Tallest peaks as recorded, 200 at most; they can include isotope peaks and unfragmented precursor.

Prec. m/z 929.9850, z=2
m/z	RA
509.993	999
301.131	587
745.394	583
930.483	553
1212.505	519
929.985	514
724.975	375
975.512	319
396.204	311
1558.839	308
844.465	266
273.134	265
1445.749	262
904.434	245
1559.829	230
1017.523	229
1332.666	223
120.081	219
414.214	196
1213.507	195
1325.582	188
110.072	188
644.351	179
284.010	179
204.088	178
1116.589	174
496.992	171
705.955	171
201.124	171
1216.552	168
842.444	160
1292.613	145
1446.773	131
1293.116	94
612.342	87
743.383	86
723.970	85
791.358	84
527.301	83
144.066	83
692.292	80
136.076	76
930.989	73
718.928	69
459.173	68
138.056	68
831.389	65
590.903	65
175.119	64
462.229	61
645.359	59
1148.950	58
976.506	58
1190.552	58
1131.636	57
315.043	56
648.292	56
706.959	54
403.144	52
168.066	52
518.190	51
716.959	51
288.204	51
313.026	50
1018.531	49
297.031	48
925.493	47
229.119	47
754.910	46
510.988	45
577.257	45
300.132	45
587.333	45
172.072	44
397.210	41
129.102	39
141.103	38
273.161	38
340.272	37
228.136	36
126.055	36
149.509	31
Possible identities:
- HYLLSEVILVDDASER [99%]
Elemental formula: C82H131N21O28
Theoretical neutral mass: 1857.9472 Da
Mass error: +4.4 ppm
Explained intensity: 40%
Bond coverage: 11 of 15
Protein match: Polypeptide N-acetylgalactosaminyltransferase 13 (GALNT13, Q8IUC8)
Species: Homo sapiens
Neutral mass: 1857.955 Da
Order taken from the database: H1-Y2, S5-E6, A13-E15
Fragment ions:
175.119: y1
462.229: y4
577.257: y5
692.292: y6
791.358: y7
904.434: y8
1017.523: y9
1116.589: y10
1332.666: y12
1445.749: y13
1558.839: y14
301.131: b2
414.214: b3
527.301: b4
743.383: b6
842.444: b7
396.204: b3-H2O
273.134: a2
929.985: precursor 2+
403.144: DASE internal
110.072: Imm-H
136.076: Imm-Y
397.210: b3-H2O isotope
930.483: precursor 2+ isotope
930.989: precursor 2+ 2nd isotope
1018.531: y9 isotope

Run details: Organism of origin: Homo sapiens. Fragmented by HCD.